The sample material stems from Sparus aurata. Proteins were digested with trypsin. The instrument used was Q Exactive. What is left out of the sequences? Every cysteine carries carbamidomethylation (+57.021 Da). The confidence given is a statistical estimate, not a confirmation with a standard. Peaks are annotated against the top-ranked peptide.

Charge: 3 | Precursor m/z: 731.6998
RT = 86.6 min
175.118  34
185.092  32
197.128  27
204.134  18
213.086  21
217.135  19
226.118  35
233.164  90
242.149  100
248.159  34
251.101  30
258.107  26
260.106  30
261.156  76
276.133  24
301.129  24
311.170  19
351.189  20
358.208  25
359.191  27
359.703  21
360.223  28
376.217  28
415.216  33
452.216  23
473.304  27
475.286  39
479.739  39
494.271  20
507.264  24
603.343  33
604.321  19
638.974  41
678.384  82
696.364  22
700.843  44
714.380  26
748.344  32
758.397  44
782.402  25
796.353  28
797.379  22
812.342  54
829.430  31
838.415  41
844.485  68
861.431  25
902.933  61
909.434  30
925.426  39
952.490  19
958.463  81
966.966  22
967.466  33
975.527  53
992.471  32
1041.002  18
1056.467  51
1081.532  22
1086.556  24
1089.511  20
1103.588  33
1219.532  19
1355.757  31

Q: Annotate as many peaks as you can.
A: 204.134 (y2 +GK), 360.223 (y4 +VG), 473.304 (y5 +L), 1355.757 (y13), 678.384 (y13++), 758.397 (y14++ +C), 838.415 (y15++ +C), 902.933 (y16++ +E), 261.156 (b2 +LF), 966.966 (b16++), 233.164 (a2), 967.466 (b16++ iso1)

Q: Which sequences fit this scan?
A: LFQECCPQSTDRVVLVGGK
Certainty: very high, 99%
Close rivals: none
Probable second peptide in the scan: LQHAGPPQEMQMLQQVQTK (3+, m/z 731.37): 242.149 (b2), 248.159 (y2), 376.217 (y3), 475.286 (y4), 507.264 (b5), 603.343 (y5), 604.321 (b6), 829.430 (b8), 844.485 (y7), 975.527 (y8), 1089.511 (b10), 1103.588 (y9)